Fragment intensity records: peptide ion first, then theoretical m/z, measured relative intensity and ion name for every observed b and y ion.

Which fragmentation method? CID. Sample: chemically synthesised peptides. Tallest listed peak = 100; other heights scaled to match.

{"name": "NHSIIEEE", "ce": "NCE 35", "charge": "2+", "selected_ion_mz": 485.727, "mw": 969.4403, "peaks": [[148.0604,19,"y1"],[226.6162,5,"b4 2+"],[252.1091,3,"b2"],[277.1030,37,"y2"],[283.1583,3,"b5 2+"],[339.1411,5,"b3"],[347.6796,2,"b6 2+"],[406.1456,37,"y3"],[412.2009,45,"b7 2+"],[428.7060,5,"y7 2+"],[452.2252,16,"b4"],[519.2297,18,"y4"],[565.3093,74,"b5"],[632.3137,2,"y5"],[694.3519,81,"b6"],[719.3458,3,"y6"],[823.3945,100,"b7"]]}

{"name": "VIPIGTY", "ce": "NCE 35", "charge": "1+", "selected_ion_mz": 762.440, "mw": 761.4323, "peaks": [[423.2966,2,"b4"],[480.3181,2,"b5"],[550.2871,100,"y5"],[581.3657,14,"b6"]]}

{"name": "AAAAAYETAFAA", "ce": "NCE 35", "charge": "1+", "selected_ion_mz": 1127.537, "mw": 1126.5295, "peaks": [[648.2988,4,"b7"],[749.3464,8,"b8"],[772.3512,1,"y7"],[820.3835,30,"b9"],[967.4520,73,"b10"],[1038.4891,100,"b11"]]}

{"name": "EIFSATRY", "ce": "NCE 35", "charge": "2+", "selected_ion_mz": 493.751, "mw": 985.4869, "peaks": [[182.0812,59,"y1"],[243.1339,22,"b2"],[338.1823,45,"y2"],[372.6874,84,"y6 2+"],[390.2024,14,"b3"],[403.2138,35,"b7 2+"],[429.2294,4,"y7 2+"],[439.2299,100,"y3"],[477.2344,16,"b4"],[510.2671,53,"y4"],[548.2715,6,"b5"],[597.2991,75,"y5"],[649.3192,10,"b6"],[744.3675,73,"y6"],[805.4203,49,"b7"],[857.4516,2,"y7"]]}

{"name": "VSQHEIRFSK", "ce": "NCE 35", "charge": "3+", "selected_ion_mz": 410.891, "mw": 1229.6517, "peaks": [[147.1128,1,"y1"],[187.1077,4,"b2"],[325.7029,31,"y5 2+"],[381.2133,7,"y3"],[390.2242,4,"y6 2+"],[425.7301,5,"b7 2+"],[452.2252,2,"b4"],[458.7536,23,"y7 2+"],[522.7829,25,"y8 2+"],[542.7803,4,"b9 2+"],[566.2989,100,"y9 2+"],[581.2678,9,"b5"],[650.3984,1,"y5"],[779.4410,1,"y6"]]}

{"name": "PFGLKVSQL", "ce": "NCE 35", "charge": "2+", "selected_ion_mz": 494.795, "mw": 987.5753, "peaks": [[245.1284,26,"b2"],[260.1605,4,"y2"],[302.1499,9,"b3"],[347.1925,5,"y3"],[365.2183,2,"b7 2+"],[372.7343,1,"y7 2+"],[415.2340,22,"b4"],[429.2476,33,"b8 2+"],[446.2609,6,"y4"],[543.3289,7,"b5"],[574.3559,13,"y5"],[642.3973,10,"b6"],[687.4399,6,"y6"],[729.4294,8,"b7"],[744.4614,100,"y7"],[857.4880,12,"b8"],[891.5298,20,"y8"]]}